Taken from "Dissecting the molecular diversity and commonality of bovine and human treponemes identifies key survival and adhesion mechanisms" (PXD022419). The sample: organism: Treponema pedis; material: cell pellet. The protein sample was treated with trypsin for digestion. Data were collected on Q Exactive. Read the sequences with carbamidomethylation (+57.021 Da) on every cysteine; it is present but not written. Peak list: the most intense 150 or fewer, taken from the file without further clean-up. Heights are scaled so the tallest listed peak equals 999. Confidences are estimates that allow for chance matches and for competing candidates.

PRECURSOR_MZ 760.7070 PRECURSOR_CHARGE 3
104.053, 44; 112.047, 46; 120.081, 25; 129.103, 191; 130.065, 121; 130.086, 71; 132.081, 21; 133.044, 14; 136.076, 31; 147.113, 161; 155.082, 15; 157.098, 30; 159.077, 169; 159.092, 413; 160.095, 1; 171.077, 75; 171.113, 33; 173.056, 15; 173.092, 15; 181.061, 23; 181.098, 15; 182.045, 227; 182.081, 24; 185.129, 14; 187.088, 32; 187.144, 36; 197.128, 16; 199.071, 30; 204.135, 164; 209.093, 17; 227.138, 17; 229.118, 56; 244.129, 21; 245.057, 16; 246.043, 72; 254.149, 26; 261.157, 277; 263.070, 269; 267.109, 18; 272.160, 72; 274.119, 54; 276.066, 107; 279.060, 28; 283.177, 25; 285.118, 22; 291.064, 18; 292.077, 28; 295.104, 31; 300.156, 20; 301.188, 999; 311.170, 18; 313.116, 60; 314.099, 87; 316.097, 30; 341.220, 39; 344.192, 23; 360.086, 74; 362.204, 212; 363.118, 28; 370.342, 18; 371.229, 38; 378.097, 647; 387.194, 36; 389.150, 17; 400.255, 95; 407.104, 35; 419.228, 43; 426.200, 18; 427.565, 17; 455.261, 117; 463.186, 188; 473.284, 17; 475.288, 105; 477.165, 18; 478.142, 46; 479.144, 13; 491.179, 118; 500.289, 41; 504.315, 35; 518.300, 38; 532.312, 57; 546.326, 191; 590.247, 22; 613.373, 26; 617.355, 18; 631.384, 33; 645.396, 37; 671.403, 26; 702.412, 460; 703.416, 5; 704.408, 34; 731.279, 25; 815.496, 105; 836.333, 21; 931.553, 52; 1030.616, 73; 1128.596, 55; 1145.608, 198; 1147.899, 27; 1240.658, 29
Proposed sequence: SAIDCMASWIGDGTIGVALTNK, probability 99%
Molecular formula: C97H158N26O33S2
Calculated monoisotopic mass: 2279.0926 Da
Precursor error: +2.9 ppm
Intensity explained: 40%
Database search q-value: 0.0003
Source protein: Nucleoside transporter/FeoB GTPase Gate domain-containing protein (TPE_2781, S6A2C5)
Measured neutral mass: 2279.099 Da
Marked peaks: 702.41: y7+, 159.09: imm W, 261.16: y2+, 362.20: y3+, 1145.61: y12+, 129.10: y1-H2O+, 546.33: y5+, 159.08: b2+, 147.11: y1+, 815.50: y8+, 475.29: y4+, 272.16: b3+, 130.09: y1-NH3+, 1128.60: y12-NH3+, 478.14: DCMA internal, 104.05: imm M, 341.22: IGVA internal, 371.23: TIGV internal, 645.40: y6+, 387.19: b4+, 407.10: DCM internal, 363.12: CMA internal, 254.15: b3-H2O+, 731.28: b7-H2O+, 344.19: y3-H2O+, 244.13: y2-NH3+, 836.33: b8+, 300.16: AID internal, 389.15: IDC internal, 173.09: y3-NH3++, 133.04: imm C(cam), 479.14: DCMA internal M+1, 703.42: y7+ M+1, 160.10: imm W M+1
Probably mixed in: DM[Oxidation]DIVFLSALVPGK (2+), giving 204.14: y2+, 263.07: b2+, 301.19: y3+, 378.10: b3+, 400.26: y4+, 491.18: b4+, 590.25: b5+